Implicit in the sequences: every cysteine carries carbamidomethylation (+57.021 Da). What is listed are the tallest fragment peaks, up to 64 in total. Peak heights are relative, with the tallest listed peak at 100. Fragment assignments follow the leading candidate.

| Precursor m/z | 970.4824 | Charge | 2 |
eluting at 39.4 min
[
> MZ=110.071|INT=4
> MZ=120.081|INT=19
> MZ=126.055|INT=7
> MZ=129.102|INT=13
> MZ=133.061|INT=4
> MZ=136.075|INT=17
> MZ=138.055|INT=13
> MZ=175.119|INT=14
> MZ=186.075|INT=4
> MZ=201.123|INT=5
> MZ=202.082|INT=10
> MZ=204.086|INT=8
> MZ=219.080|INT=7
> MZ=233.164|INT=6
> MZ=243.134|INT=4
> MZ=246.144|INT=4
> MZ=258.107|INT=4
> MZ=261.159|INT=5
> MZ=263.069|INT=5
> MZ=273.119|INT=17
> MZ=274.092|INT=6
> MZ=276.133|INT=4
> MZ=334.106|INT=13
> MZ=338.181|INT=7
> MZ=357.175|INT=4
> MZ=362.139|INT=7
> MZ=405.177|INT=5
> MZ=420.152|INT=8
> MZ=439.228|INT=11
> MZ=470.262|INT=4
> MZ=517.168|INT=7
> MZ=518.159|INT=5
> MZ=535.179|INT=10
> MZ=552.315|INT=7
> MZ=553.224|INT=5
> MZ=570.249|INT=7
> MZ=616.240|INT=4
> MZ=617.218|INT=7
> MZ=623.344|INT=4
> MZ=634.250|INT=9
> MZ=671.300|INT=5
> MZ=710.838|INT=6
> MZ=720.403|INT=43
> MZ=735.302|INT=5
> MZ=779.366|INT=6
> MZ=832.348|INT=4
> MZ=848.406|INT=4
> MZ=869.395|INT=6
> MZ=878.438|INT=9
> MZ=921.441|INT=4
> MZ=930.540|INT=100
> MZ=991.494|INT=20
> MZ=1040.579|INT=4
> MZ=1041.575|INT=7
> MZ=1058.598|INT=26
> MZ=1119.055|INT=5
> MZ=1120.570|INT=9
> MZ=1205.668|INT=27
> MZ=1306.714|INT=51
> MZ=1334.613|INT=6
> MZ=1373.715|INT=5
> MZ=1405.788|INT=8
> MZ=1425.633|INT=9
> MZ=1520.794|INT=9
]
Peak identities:
F immonium	120.081
Y immonium	136.075
y1	175.119
int VT	201.123
b2	202.082
int AM[+15.9949]	219.080
int M[+15.9949]D	263.069
b3	273.119
int FQ	276.133
int AM[+15.9949]D	334.106
y2	338.181
int M[+15.9949]DV	362.139
b4	420.152
y3	439.228
b5-H2O	517.168
b5-NH3	518.159
b5	535.179
y4	552.315
b6-CH4SO	570.249
b6-H2O	616.240
b6-NH3	617.218
y5	623.344
b6	634.250
b7-CH4SO	671.300
y6	720.403
b7	735.302
y8	930.540
y9-H2O	1040.579
y9-NH3	1041.575
y9	1058.598
y10	1205.668
y11	1306.714
y12	1405.788
y13	1520.794
Possible peptides:
  SNAM[+15.9949]DVTFQPLPALTYR (99%)
Modified residues: oxidation on M4; Chemical formula: C86H134N22O27S; Calculated monoisotopic mass: 1938.9509 Da; Error: -0.4 ppm; Intensity explained: 72%; Neutral mass: 1938.950 Da; Residues whose order the peaks leave open: S1-N2, P10-L11

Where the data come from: The sample under study is from Homo sapiens. Experimental condition: material: urine; clinical group: healthy; extract: protein fraction (ultrafiltration retentate, digested); fraction: fraction 3-5; method: LC-MS/MS, Q Exactive. The peptide ions were fragmented by HCD.